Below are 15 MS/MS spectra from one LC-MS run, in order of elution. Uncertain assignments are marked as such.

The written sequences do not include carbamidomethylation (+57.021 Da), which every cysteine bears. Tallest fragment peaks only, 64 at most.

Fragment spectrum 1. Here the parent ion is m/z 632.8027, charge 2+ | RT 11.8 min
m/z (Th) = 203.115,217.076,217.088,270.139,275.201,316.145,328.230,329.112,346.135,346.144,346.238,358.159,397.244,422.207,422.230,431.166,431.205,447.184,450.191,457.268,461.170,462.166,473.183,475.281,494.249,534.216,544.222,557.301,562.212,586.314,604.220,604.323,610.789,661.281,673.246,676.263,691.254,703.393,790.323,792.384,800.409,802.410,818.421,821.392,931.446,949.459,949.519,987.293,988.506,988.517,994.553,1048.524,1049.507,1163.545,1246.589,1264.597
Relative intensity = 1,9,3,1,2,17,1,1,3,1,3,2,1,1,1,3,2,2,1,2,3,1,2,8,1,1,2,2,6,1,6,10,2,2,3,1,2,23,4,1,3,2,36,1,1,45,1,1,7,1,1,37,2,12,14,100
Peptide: TDVMDVEEAKK (prob. 99%)
Neutral mass: 1263.591 Da
Stretches of unproven order: none
Annotation:
* 275.201 = y2
* 346.238 = y3
* 475.281 = y4
* 604.323 = y5
* 703.393 = y6
* 818.421 = y7
* 949.459 = y8
* 1048.524 = y9
* 1163.545 = y10
* 217.076 = b2
* 316.145 = b3
* 447.184 = b4
* 562.212 = b5
* 661.281 = b6
* 790.323 = b7
* 328.230 = y3-H2O
* 457.268 = y4-H2O
* 586.314 = y5-H2O
* 800.409 = y7-H2O
* 931.446 = y8-H2O
* 534.216 = a5
* 1264.597 = parent
* 358.159 = VEE internal
* 473.183 = DVEE internal

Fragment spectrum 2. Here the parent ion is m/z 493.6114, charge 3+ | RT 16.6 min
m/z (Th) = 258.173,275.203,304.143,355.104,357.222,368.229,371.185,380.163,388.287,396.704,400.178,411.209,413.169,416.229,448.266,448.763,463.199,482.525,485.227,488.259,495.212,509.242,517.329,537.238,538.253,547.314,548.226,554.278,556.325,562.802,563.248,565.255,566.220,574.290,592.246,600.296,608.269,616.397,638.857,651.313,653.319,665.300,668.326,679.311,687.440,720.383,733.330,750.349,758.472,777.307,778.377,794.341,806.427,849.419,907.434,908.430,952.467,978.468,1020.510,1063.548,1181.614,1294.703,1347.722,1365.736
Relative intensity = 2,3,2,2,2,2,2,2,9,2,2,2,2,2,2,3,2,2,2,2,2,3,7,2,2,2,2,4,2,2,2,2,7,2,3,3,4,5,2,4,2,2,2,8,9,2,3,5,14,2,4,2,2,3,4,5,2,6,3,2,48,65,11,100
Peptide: IAIGNDHAAVELKK (prob. 99%)
Neutral mass: 1477.812 Da
Stretches of unproven order: N5-D6
Annotation:
* 275.203 = y2
* 388.287 = y3
* 517.329 = y4
* 616.397 = y5
* 687.440 = y6
* 758.472 = y7
* 448.266 = y8^2+
* 562.802 = y10^2+
* 1181.614 = y11
* 1294.703 = y12
* 1365.736 = y13
* 396.704 = b8^2+
* 554.278 = y10-NH3^2+
* 638.857 = y12-H2O^2+
* 1347.722 = y13-H2O
* 400.178 = IGND internal

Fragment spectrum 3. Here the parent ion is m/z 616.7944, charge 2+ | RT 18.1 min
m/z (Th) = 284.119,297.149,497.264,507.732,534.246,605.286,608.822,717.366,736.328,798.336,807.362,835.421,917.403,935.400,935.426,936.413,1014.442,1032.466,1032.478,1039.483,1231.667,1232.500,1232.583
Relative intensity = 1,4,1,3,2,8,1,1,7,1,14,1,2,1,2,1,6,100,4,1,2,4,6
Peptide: SIPQAMAETER (prob. 99%)
Neutral mass: 1231.574 Da
Stretches of unproven order: S1-I2, E8-R11
Annotation:
* 534.246 = y4
* 605.286 = y5
* 736.328 = y6
* 807.362 = y7
* 935.426 = y8
* 1032.478 = y9
* 497.264 = b5
* 917.403 = y8-H2O
* 1014.442 = y9-H2O
* 507.732 = y9-H2O^2+
* 1232.583 = parent

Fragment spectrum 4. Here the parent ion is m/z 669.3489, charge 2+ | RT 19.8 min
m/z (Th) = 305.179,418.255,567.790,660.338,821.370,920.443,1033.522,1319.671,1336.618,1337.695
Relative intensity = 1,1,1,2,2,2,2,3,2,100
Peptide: IRDEYSGVLTGK (prob. 90%)
Neutral mass: 1336.683 Da
Stretches of unproven order: I1-G7, G11-K12
Annotation:
* 305.179 = y3
* 821.370 = b7
* 920.443 = b8
* 1033.522 = b9
* 567.790 = b10^2+
* 660.338 = parent-H2O^2+
* 1337.695 = parent

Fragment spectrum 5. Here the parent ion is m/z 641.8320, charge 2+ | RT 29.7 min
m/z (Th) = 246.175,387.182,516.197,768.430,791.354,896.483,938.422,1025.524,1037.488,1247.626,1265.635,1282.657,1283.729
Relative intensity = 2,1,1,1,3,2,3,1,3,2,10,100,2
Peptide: KEEQFEFVVK (prob. 90%)
Neutral mass: 1281.649 Da
Stretches of unproven order: K1-E2, F5-E6, V9-K10
Annotation:
* 768.430 = y6
* 896.483 = y7
* 1025.524 = y8
* 387.182 = b3
* 791.354 = b6
* 938.422 = b7
* 1037.488 = b8
* 1282.657 = parent

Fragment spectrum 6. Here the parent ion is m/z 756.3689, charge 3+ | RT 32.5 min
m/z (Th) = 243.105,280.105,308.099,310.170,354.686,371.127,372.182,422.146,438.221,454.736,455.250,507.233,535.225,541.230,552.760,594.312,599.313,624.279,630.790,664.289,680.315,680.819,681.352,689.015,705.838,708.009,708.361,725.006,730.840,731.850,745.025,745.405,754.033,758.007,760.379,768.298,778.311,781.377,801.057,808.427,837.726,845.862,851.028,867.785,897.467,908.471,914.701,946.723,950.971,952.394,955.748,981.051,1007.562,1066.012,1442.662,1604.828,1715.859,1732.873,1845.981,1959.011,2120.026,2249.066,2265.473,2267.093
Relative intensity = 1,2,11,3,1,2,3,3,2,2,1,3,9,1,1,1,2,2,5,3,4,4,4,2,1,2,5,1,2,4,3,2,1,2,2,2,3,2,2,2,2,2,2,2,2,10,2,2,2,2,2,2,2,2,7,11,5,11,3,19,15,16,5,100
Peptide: FCNIQDKPQEVTVNGQVYK (prob. 99%)
Neutral mass: 2266.085 Da
Stretches of unproven order: P8-E10, G15-V17, Y18-K19
Annotation:
* 310.170 = y2
* 594.312 = y5
* 708.361 = y6
* 354.686 = y6^2+
* 908.471 = y8
* 454.736 = y8^2+
* 1007.562 = y9
* 681.352 = y12^2+
* 745.405 = y13^2+
* 1604.828 = y14
* 1732.873 = y15
* 1845.981 = y16
* 2120.026 = y18
* 308.099 = b2
* 422.146 = b3
* 535.225 = b4
* 778.311 = b6
* 630.790 = b10^2+
* 680.315 = b11^2+
* 730.840 = b12^2+
* 1715.859 = y15-NH3
* 1442.662 = b12-H2O
* 280.105 = a2
* 507.233 = a4
* 2267.093 = parent
* 372.182 = QDK internal
* 680.819 = b11^2+ isotope

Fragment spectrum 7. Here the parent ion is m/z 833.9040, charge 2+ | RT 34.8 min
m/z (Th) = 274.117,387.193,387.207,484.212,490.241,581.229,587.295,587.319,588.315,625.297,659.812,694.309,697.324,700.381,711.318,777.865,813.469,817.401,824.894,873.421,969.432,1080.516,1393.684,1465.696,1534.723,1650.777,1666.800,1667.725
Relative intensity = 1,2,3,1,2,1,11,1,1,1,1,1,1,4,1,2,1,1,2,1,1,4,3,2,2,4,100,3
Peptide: LCIEANEHLPEDVK (prob. 90%)
Neutral mass: 1665.793 Da
Stretches of unproven order: L1-C2, E4-A5, N6-H8, E11-D12, V13-K14
Annotation:
* 490.241 = y4
* 700.381 = y6
* 1393.684 = y12
* 274.117 = b2
* 387.207 = b3
* 587.295 = b5
* 484.212 = b8^2+
* 1080.516 = b9
* 711.318 = b12^2+
* 824.894 = parent-H2O^2+
* 1666.800 = parent

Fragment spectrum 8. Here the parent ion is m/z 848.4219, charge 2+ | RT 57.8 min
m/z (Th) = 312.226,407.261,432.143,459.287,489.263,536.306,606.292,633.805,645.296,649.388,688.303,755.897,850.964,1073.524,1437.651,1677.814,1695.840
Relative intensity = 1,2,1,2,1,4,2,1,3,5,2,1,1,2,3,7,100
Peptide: GMQDKQMEVLEFIK (prob. 90%)
Neutral mass: 1694.829 Da
Stretches of unproven order: G1-Q6, M7-V9, F12-K14
Annotation:
* 407.261 = y3
* 536.306 = y4
* 649.388 = y5
* 688.303 = b6
* 645.296 = b11^2+
* 1695.840 = parent

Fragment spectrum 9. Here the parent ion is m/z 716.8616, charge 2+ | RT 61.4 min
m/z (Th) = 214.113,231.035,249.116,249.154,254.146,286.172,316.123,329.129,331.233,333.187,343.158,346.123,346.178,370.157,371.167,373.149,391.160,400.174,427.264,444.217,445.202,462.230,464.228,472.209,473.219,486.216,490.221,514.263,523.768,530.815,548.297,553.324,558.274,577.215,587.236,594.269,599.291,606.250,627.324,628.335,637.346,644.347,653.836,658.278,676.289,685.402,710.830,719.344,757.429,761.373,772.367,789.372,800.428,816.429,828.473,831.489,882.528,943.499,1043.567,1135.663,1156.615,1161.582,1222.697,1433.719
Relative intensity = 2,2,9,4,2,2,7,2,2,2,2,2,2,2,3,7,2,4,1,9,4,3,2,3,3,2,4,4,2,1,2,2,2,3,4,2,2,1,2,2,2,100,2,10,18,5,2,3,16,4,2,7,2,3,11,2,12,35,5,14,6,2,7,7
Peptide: EFGGVDAIPLCVR (prob. 99%)
Neutral mass: 1431.709 Da
Stretches of unproven order: E1-F2, P9-R13
Annotation:
* 644.347 = y5
* 757.429 = y6
* 828.473 = y7
* 943.499 = y8
* 1156.615 = y11
* 391.160 = b4
* 490.221 = b5
* 676.289 = b7
* 789.372 = b8
* 627.324 = y5-NH3
* 316.123 = b3-H2O
* 373.149 = b4-H2O
* 472.209 = b5-H2O
* 587.236 = b6-H2O
* 658.278 = b7-H2O
* 462.230 = a5
* 761.373 = a8
* 343.158 = GVDA internal

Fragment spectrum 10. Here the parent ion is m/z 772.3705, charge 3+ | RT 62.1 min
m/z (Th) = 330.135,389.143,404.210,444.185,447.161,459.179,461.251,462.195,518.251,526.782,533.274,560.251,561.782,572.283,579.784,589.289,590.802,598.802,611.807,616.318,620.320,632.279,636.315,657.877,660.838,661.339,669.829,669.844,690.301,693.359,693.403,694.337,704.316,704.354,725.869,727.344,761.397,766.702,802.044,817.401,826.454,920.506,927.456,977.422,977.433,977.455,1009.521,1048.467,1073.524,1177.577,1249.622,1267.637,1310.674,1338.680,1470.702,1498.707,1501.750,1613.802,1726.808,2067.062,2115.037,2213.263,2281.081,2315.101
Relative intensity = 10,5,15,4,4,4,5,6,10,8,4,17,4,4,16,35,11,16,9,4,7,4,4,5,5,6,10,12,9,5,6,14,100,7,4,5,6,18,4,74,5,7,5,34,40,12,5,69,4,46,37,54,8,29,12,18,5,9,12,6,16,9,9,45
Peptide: EAGGFLHLINSGAACLDANGEAK (prob. 99%)
Neutral mass: 2314.090 Da
Stretches of unproven order: E1-A2, G3-F5, L6-N10, S11-G12, G20-K23
Annotation:
* 404.210 = y4
* 518.251 = y5
* 589.289 = y6
* 704.316 = y7
* 817.401 = y8
* 977.433 = y9
* 1048.467 = y10
* 560.251 = y11^2+
* 632.279 = y13^2+
* 927.456 = y18^2+
* 2115.037 = y21
* 462.195 = b5
* 526.782 = b10^2+
* 598.802 = b12^2+
* 1267.637 = b13
* 1338.680 = b14
* 669.844 = b14^2+
* 1498.707 = b15
* 1726.808 = b17
* 444.185 = b5-H2O
* 694.337 = b7-H2O
* 920.506 = b9-H2O
* 561.782 = b11-NH3^2+
* 1249.622 = b13-H2O
* 660.838 = b14-H2O^2+
* 661.339 = b14-NH3^2+
* 1310.674 = a14
* 1470.702 = a15
* 766.702 = parent-NH3^3+
* 2315.101 = parent

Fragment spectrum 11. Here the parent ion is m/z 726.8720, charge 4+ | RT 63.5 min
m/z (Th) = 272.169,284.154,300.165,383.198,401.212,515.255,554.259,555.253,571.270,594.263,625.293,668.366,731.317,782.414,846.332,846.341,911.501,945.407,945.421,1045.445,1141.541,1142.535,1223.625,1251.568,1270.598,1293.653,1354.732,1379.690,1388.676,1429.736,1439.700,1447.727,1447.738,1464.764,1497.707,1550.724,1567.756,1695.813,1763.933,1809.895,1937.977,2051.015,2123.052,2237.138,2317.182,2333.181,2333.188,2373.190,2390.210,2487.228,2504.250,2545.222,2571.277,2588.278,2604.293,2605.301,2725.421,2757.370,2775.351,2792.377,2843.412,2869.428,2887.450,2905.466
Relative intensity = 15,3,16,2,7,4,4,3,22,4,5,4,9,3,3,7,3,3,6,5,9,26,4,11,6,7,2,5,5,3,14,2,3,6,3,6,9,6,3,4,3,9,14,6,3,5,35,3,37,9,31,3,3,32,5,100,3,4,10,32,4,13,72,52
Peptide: LWTNGPIADKLQQGLQPVVDHATCSR (prob. 99%)
Species: Homo sapiens
Neutral mass: 2903.459 Da
Stretches of unproven order: L1-W2, P6-I7, A8-L11, G14-Q16, P17-V18, A22-R26
Annotation:
* 594.263 = y5
* 731.317 = y6
* 846.341 = y7
* 945.421 = y8
* 1141.541 = y10
* 571.270 = y10^2+
* 1439.700 = y13
* 1567.756 = y14
* 1695.813 = y15
* 2123.052 = y19
* 2333.188 = y21
* 2390.210 = y22
* 2504.250 = y23
* 2605.301 = y24
* 300.165 = b2
* 401.212 = b3
* 515.255 = b4
* 782.414 = b7
* 1763.933 = b16
* 1550.724 = y14-NH3
* 2373.190 = y22-NH3
* 2487.228 = y23-NH3
* 2588.278 = y24-NH3
* 555.253 = b5-NH3

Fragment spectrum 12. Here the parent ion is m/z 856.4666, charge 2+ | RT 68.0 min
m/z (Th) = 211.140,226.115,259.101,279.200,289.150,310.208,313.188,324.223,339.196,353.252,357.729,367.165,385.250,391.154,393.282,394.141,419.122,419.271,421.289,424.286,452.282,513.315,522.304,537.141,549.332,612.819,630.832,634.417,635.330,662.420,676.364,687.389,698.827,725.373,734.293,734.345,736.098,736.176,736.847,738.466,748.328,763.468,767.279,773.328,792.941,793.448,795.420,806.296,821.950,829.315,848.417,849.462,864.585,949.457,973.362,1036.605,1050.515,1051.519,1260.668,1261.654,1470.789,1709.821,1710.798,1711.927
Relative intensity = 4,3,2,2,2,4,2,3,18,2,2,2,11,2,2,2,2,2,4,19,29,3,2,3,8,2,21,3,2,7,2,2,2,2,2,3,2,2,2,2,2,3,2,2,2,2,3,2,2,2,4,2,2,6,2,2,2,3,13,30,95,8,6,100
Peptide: AGLPLPLTTGDYQPIR (prob. 99%)
Neutral mass: 1710.919 Da
Stretches of unproven order: A1-L3, G10-D11, P14-R16
Annotation:
* 385.250 = y3
* 513.315 = y4
* 676.364 = y5
* 848.417 = y7
* 949.457 = y8
* 1050.515 = y9
* 1260.668 = y11
* 630.832 = y11^2+
* 1470.789 = y13
* 339.196 = b4
* 452.282 = b5
* 549.332 = b6
* 662.420 = b7
* 763.468 = b8
* 424.286 = a5
* 1711.927 = parent

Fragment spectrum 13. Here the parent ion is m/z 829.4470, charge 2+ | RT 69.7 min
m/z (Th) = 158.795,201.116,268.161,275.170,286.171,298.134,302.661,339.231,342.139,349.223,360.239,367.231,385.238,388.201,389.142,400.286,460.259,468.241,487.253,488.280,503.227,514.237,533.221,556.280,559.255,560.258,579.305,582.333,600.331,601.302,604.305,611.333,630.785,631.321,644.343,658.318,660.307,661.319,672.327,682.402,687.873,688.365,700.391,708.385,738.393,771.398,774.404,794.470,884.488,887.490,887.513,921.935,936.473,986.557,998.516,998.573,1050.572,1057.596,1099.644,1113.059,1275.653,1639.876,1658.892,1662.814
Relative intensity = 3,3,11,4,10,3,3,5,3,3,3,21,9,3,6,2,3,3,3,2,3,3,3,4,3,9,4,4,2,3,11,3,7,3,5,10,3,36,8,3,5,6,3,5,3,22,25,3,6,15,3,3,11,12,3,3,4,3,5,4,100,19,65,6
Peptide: LGLDCLVILGGNGTQK (prob. 90%)
Neutral mass: 1656.879 Da
Stretches of unproven order: L1-C5, G11-T14, Q15-K16
Annotation:
* 275.170 = y2
* 604.305 = y6
* 661.319 = y7
* 774.404 = y8
* 887.490 = y9
* 986.557 = y10
* 1099.644 = y11
* 559.255 = b5
* 672.327 = b6
* 771.398 = b7
* 884.488 = b8
* 644.343 = a6

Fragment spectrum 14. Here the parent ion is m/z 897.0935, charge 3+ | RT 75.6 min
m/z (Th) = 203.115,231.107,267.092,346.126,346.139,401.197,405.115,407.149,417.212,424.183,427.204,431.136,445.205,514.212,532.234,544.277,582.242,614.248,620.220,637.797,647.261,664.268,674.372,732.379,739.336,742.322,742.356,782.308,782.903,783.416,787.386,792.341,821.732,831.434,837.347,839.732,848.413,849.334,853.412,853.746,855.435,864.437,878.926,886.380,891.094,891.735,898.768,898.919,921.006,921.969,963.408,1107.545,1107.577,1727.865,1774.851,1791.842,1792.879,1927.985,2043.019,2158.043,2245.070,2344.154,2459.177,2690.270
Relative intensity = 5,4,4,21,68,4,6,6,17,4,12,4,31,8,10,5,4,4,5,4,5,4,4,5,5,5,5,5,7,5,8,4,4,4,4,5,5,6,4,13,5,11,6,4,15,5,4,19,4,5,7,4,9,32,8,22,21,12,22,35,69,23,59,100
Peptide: MVDVSDDSLYTAWVGSNFKLEGQK (prob. 90%)
Neutral mass: 2688.259 Da
Stretches of unproven order: A12-V14, G15-K24
Annotation:
* 1107.577 = y10
* 732.379 = y13^2+
* 782.903 = y14^2+
* 1727.865 = y15
* 864.437 = y15^2+
* 1927.985 = y17
* 2043.019 = y18
* 2158.043 = y19
* 2245.070 = y20
* 2344.154 = y21
* 2459.177 = y22
* 853.412 = y23^3+
* 346.139 = b3
* 445.205 = b4
* 532.234 = b5
* 647.261 = b6
* 849.334 = b8
* 855.435 = y15-H2O^2+
* 427.204 = b4-H2O
* 417.212 = a4
* 891.094 = parent-H2O^3+

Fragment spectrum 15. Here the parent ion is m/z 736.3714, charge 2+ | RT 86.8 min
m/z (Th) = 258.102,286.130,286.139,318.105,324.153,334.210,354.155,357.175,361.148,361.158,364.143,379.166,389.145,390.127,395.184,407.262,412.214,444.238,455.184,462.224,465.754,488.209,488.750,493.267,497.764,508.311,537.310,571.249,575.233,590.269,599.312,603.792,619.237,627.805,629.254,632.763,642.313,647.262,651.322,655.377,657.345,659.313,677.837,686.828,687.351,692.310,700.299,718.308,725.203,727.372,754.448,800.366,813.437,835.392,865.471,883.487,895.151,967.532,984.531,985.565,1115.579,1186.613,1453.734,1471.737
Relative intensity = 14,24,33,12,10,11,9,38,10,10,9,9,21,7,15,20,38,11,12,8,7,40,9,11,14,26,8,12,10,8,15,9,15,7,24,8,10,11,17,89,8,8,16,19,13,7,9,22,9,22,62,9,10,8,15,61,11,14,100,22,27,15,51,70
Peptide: VADAMTEVFTLFK (prob. 50%); VADAMTEVFTIFK (prob. 50%)
The I/L forms fit the peaks equally well.
Neutral mass: 1470.728 Da
Annotation for the leading candidate:
* 407.262 = y3
* 508.311 = y4
* 655.377 = y5
* 754.448 = y6
* 883.487 = y7
* 984.531 = y8
* 1115.579 = y9
* 1186.613 = y10
* 651.322 = y11^2+
* 286.139 = b3
* 357.175 = b4
* 488.209 = b5
* 718.308 = b7
* 865.471 = y7-H2O
* 642.313 = y11-H2O^2+
* 677.837 = y12-H2O^2+
* 571.249 = b6-H2O
* 700.299 = b7-H2O
* 727.372 = parent-H2O^2+
* 1471.737 = parent
* 389.145 = ADAM internal

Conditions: The digest was prepared with trypsin.